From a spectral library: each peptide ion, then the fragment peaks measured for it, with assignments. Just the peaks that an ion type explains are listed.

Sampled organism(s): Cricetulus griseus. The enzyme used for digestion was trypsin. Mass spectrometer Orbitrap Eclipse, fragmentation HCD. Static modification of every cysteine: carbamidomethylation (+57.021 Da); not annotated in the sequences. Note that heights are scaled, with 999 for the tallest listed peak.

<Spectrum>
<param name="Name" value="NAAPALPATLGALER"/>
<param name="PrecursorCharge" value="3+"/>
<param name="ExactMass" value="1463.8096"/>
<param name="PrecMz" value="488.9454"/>
<mz>158.0925 175.1191 186.0875 257.1248 282.1817 455.2620 464.2674 538.2996 545.3055 658.3891 759.4364 830.4742 909.5164 927.5270</mz>
<rel>158 248 313 228 213 119 139 266 999 290 280 132 199 444</rel>
<label>"a2" "y1" "b2" "b3" "internal-PAL" "y9-H2O^2" "y9^2" "b6" "y5" "y6" "y7" "y8" "y9-H2O" "y9"</label>
</Spectrum>
Confidence: 99%

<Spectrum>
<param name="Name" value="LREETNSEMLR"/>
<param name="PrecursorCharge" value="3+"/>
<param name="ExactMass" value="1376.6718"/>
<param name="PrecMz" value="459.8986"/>
<mz>175.1191 253.1663 288.2036 419.2442 528.2789 530.2768 548.2872 611.3154 629.3257 635.3190 743.3693</mz>
<rel>400 116 329 999 375 138 409 190 252 548 327</rel>
<label>"y1" "b2-NH3" "y2" "y3" "b4" "y4-H2O" "y4" "b5-H2O" "b5" "y5" "b6"</label>
</Spectrum>
Confidence: 99%